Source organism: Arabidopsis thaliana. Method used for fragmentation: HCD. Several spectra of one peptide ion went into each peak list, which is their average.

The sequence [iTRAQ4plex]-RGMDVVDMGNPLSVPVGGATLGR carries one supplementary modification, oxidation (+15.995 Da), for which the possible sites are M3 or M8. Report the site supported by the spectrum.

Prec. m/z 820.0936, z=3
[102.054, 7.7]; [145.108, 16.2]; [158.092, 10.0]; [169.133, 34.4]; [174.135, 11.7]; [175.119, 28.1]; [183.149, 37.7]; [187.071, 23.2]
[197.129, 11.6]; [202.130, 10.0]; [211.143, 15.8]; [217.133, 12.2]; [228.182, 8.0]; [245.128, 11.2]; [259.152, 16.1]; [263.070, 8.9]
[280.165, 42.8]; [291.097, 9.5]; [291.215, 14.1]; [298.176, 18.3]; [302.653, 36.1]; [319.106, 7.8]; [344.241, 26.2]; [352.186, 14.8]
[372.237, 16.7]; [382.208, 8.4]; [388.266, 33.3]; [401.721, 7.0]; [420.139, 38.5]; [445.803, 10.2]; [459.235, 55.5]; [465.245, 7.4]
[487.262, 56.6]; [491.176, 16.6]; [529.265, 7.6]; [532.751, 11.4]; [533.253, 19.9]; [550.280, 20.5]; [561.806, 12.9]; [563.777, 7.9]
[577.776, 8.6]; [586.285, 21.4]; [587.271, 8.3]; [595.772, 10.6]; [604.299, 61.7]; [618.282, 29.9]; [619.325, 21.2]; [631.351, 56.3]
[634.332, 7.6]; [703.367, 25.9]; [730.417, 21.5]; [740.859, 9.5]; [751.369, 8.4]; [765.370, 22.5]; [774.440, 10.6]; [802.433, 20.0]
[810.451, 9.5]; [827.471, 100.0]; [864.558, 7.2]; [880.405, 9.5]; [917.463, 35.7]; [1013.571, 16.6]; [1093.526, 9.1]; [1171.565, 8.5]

M8 carries the modification: [iTRAQ4plex]-RGMDVVDM[Oxidation]GNPLSVPVGGATLGR. The ion evidence from b4²⁺ at 302.653, b7²⁺ at 459.235 and b4 at 604.299 matches a modified M8 and not a modification on M3.

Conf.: near certain, 99%
Annotation:
ion	m/z
y1 +R	175.12
y7	631.35
y8 +V	730.42
y9 +P	827.47
y11 +SV	1013.57
b4	604.30
b4²⁺	302.65
b5 +V	703.37
b5²⁺	352.19
b6 +V	802.43
b6²⁺	401.72
b7 +D	917.46
b7²⁺	459.24
b8²⁺ +M[Oxidation]	532.75
b10²⁺ +GN	618.28
y1-NH3	158.09
y9-NH3	810.45
b4-H2O	586.29
b4-NH3	587.27
b10-CH4SO	1171.57
a6	774.44
int(VP-CO)	169.13
int(PL-CO)	183.15
int(VP)	197.13
int(PL)	211.14
int(DM[Oxidation])	263.07
int(PLS-H2O)	280.17
int(PLS)	298.18
int(M[Oxidation]GN)	319.11
int(GNPL)	382.21
cleaved tag	145.11